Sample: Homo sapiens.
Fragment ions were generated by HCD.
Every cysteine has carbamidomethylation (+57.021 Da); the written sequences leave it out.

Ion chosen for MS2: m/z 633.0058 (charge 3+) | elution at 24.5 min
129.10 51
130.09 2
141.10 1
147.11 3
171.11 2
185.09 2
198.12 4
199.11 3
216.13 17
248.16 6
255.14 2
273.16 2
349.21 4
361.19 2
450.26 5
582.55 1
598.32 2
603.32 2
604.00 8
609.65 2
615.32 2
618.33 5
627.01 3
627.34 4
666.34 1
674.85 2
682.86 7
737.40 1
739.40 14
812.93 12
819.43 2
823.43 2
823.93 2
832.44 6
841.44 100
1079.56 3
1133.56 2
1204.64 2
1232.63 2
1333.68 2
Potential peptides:
  SKGFLERPSSASTVTTTK	0.99
Share of listed intensity explained: 89%
Backbone bonds with an ion: 13 of 17
Stretches of unproven order: P8-A11, S12-T13
Identified fragments:
841.44,y16++
129.10,y1-H2O+
216.13,b2+
739.40,y14++
812.93,y15++
604.00,y17+++
682.86,y13++
248.16,y2+
832.44,y16-H2O++
618.33,y12++
450.26,y4+
198.12,b2-H2O+
627.34,precursor-NH3+++
349.21,y3+
147.11,y1+
627.01,precursor-H2O+++
1079.56,y11+
199.11,b2-NH3+
273.16,b3+
185.09,int. PS
674.85,b13++
130.09,y1-NH3+
255.14,b3-H2O+
737.40,y7+